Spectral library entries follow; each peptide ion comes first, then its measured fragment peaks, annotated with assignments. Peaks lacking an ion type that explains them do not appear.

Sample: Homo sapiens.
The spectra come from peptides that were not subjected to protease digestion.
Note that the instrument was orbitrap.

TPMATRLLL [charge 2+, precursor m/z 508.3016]
132.10 7 y1+
171.11 18 a2+
199.11 7 b2+
201.11 15 internal PM-CO
229.10 5 internal PM
460.24 3 internal MATR
557.29 4 internal PMATR
615.42 16 y5+
658.34 5 b6+
670.37 8 internal PMATRL
686.46 70 y6+
817.50 100 y7+
914.55 31 y8+
Match confidence: firm

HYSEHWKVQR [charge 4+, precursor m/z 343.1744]
136.08 86 Imm-Y
159.09 100 Imm-W
175.12 46 y1+
268.14 9 y8++++
273.14 40 a2+
286.15 39 y2-NH3+
296.15 14 internal HW-CO
301.13 70 b2+
303.18 68 y2+
324.15 14 internal HW
336.13 10 internal SEH-H2O
354.14 19 internal SEH
388.16 21 b3+
402.25 72 y3+
414.25 11 internal WKV
489.21 11 a4+
499.20 16 b4-H2O+
517.21 33 b4+
530.34 66 y4+
626.27 22 a5+
654.26 36 b5+
716.42 61 y5+
853.48 74 y6+
1069.56 31 y8+
Match confidence: firm

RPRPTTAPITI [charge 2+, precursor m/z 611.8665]
233.15 12 y2+
752.45 7 a7+
763.42 25 b7-NH3+
780.45 18 b7+
877.50 27 b8+
962.60 35 a9+
973.56 7 b9-NH3+
990.59 19 b9+
1063.64 7 a10+
1066.63 9 y10+
1091.63 10 b10+
1222.73 100 precursor+
Match confidence: firm